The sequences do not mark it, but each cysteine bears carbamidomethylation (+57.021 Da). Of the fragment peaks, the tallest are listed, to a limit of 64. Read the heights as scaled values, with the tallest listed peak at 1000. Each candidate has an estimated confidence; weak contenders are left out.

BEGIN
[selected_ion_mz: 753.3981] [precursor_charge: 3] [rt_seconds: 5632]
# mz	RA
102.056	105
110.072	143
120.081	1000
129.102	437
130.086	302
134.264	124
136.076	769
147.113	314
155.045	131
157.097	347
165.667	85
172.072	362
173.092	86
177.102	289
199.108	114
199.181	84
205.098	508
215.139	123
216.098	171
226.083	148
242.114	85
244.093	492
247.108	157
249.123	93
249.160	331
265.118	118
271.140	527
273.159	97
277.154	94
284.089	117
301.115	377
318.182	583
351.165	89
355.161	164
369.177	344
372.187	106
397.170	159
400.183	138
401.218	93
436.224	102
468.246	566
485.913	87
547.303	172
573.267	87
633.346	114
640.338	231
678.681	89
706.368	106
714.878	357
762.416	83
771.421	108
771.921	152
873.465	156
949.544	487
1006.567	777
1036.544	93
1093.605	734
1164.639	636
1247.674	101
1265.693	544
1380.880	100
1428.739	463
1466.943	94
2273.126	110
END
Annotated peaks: 147.113 (y1 +K) | 199.108 (y3(2+) +SY) | 640.338 (y5 +RS) | 949.544 (y8 +PLV) | 1006.567 (y9 +G) | 1093.605 (y10 +S) | 547.303 (y10(2+)) | 1164.639 (y11 +A) | 1265.693 (y12 +T) | 633.346 (y12(2+)) | 1428.739 (y13 +Y) | 714.878 (y13(2+)) | 771.421 (y14(2+) +L) | 873.465 (y16(2+) +GF) | 157.097 (b2 +VG) | 271.140 (b3 +N) | 400.183 (b4 +E) | 130.086 (y1-NH3) | 1247.674 (y12-H2O) | 706.368 (y13-NH3(2+)) | 762.416 (y14-H2O(2+)) | 129.102 (a2) | 372.187 (a4) | 172.072 (GN internal) | 173.092 (TA internal) | 177.102 (GF-CO internal) | 205.098 (GF internal) | 216.098 (ASG internal) | 226.083 (NE-H2O internal) | 242.114 (SGP internal) | 244.093 (NE internal) | 247.108 (YT-H2O internal) | 249.160 (LY-CO internal) | 265.118 (YT internal) | 277.154 (LY internal) | 301.115 (GNE internal) | 318.182 (LGF internal) | 102.056 (imm E) | 120.081 (imm F) | 136.076 (imm Y) | 771.921 (y14(2+) 13C)
Peptide: VGNELGFLYTASGPLVRSSYK
Reliability: 99%
Other contenders: -
Molecular formula: C103H160N26O31
Mass error: -0.8 ppm
Intensity explained: 81%
Backbone bonds with an ion: 14 of 20
Taxon: Mus musculus
Neutral mass: 2257.172 Da

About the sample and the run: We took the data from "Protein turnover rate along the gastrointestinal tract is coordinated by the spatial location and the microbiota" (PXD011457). Source organism: Mus musculus. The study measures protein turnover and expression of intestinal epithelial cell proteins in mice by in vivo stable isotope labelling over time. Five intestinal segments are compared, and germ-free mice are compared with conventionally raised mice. Sample details: fraction: SAX fraction pH 3. The sample was digested using trypsin. Which fragmentation method? HCD.